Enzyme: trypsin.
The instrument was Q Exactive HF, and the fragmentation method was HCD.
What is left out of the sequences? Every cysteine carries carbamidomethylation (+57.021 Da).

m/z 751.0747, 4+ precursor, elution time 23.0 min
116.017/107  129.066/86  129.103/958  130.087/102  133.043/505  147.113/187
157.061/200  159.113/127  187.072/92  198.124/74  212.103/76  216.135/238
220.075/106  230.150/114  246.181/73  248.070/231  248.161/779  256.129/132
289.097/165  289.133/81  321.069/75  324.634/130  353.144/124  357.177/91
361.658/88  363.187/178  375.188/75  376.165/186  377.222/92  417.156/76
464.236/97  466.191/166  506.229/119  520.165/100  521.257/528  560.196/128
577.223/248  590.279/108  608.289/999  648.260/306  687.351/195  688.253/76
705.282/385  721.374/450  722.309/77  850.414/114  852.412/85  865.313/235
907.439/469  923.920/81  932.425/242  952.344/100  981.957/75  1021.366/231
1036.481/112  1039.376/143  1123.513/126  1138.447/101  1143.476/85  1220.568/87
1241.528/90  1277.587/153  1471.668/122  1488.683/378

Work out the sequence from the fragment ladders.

The precursor at m/z 751.0747, charge 4+, has a neutral mass of 3000.270 Da.

y ions in order from the C-terminus, measured from water plus a proton (19.018):
y1 147.113: +128.095 = K
y2 248.161: +101.048 = T
y3 363.187: +115.026 = D
y4 464.236: +101.049 = T
y5 521.257: +57.021 = G
y6 608.289: +87.032 = S
y7 721.374: +113.085 = L/I
y8 850.414: +129.040 = E
y9 907.439: +57.025 = G
y10 1036.481: +129.042 = E
y11 1123.513: +87.032 = S
y12 1220.568: +97.055 = P
y13 1277.587: +57.019 = G
y15 1488.683: +211.096 = maybe N + P; order not shown
Taking the last y ion from MH+ leaves 1512.59 = a stretch of undetermined residues

The b ladder begins at 1.007 (a proton) and is read from the N-terminus:
b2 289.133: +288.126 = maybe C(+57.02) + K; order not shown
b4 577.223: +288.090 = maybe C(+57.02) + Q; order not shown
b5 648.260: +71.037 = A
b6 705.282: +57.022 = G
b7 865.313: +160.031 = C(+57.02)
b8 952.344: +87.031 = S
b9 1039.376: +87.032 = S
b10 1138.447: +99.071 = V

From b 1138.447, y 1488.683 and the neutral mass: 375.15 = a stretch of undetermined residues

These singly charged ions give only part of the sequence: [gap 288.126][gap 288.090]AGCSSV[gap 375.15][gap 211.096]GPSEGELSGTDTK. I and L are not distinguished.

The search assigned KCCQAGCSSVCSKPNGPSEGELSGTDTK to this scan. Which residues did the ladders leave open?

Gap 288.126 -> KC(cam) (288.126)
Gap 288.090 -> C(cam)Q (288.089)
Gap 375.15 -> C(cam)SK (375.158)
Gap 211.096 -> PN (211.096)
The peptide's calculated mass is 3000.268 Da.

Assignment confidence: 0.99
Peak annotations: AG internal 129.066 | y1-H2O 129.103 | y1-NH3 130.087 | imm. C(cam) 133.043 | y1 147.113 | EG internal 187.072 | SK-H2O internal 198.124 | PN internal 212.103 | SK internal 216.135 | CS-CO internal 220.075 | y2-H2O 230.150 | CS internal 248.070 | y2 248.161 | CQ internal 289.097 | b2 289.133 | CC internal 321.069 | b5 2+ 324.634 | b6 2+ 353.144 | y3 363.187 | CSK internal 376.165 | CQAG internal 417.156 | y4 464.236 | CCQA internal 520.165 | y5 521.257 | b4-NH3 560.196 | b4 577.223 | y6-H2O 590.279 | y6 608.289 | b5 648.260 | b6-NH3 688.253 | b6 705.282 | y7 721.374 | y8 850.414 | y17 2+ 852.412 | b7 865.313 | y9 907.439 | y18-NH3 2+ 923.920 | y18 2+ 932.425 | b8 952.344 | y19 2+ 981.957 | b9-H2O 1021.366 | y10 1036.481 | b9 1039.376 | y11 1123.513 | b10 1138.447 | y12 1220.568 | y13 1277.587 | y15-NH3 1471.668 | y15 1488.683